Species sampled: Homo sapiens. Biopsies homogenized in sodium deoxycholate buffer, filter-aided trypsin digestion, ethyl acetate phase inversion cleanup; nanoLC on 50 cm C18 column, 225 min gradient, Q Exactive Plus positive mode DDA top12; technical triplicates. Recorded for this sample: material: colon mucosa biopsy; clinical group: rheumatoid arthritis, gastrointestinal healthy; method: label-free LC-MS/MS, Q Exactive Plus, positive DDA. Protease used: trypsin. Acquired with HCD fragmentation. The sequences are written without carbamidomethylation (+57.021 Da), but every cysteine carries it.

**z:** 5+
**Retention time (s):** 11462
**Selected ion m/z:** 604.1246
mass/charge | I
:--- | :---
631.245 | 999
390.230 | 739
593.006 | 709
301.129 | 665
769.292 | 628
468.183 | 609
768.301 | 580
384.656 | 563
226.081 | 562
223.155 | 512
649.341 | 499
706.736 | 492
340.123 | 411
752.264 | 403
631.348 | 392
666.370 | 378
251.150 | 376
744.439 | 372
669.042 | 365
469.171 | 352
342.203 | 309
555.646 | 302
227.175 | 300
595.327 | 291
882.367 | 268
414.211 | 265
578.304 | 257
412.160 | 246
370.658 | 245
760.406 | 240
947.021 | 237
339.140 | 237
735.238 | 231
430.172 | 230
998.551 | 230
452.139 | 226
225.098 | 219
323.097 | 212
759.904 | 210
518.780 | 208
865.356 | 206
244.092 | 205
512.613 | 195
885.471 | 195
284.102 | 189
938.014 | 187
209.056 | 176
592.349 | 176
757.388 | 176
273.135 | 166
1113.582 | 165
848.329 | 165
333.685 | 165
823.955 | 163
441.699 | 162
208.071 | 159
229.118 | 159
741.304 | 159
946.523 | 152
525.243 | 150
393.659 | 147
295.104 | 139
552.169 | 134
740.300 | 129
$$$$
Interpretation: QNNEYHILLDIKTRLEQEIATYRR, very likely, 90%
Modifications: none
Error: -0.8 ppm
Intensity explained: 78%
Bond coverage: 10 of 23
Source protein: Keratin, type I cytoskeletal 20 (KRT20, P35900)
Measured neutral mass: 3015.587 Da
Stretches of unproven order: Q1-H6, I11-K12, T13-E16, Q17-E18, T21-R24
Fragment assignments:
  631.245 b5-H2O
  390.230 y6²⁺
  593.006 y14³⁺
  301.129 internal YH
  769.292 b6-NH3
  468.183 b4-H2O
  768.301 b6-H2O
  384.656 b6-H2O²⁺
  226.081 b2-NH3
  223.155 internal HI-CO
  649.341 y5-NH3
  706.736 y17³⁺
  340.123 b3-NH3
  631.348 y15³⁺
  666.370 y5
  251.150 internal HI
  744.439 y18³⁺
  669.042 y16³⁺
  469.171 b4-NH3
  342.203 internal LLD
  227.175 internal IL
  595.327 y4
  882.367 b7-NH3
  414.211 internal YHI
  578.304 y4-NH3
  412.160 internal EYH-H2O
  760.406 y12-NH3²⁺ M+1
  947.021 y15²⁺ M+1
  339.140 b3-H2O
  430.172 internal EYH
  225.098 b2-H2O
  759.904 y12-NH3²⁺
  518.780 y8²⁺
  244.092 internal NE
  512.613 y12³⁺
  938.014 y15-NH3²⁺
  273.135 internal YH-CO
  333.685 y5²⁺
  823.955 y13-NH3²⁺
  229.118 internal LD
  946.523 y15²⁺
  393.659 b6²⁺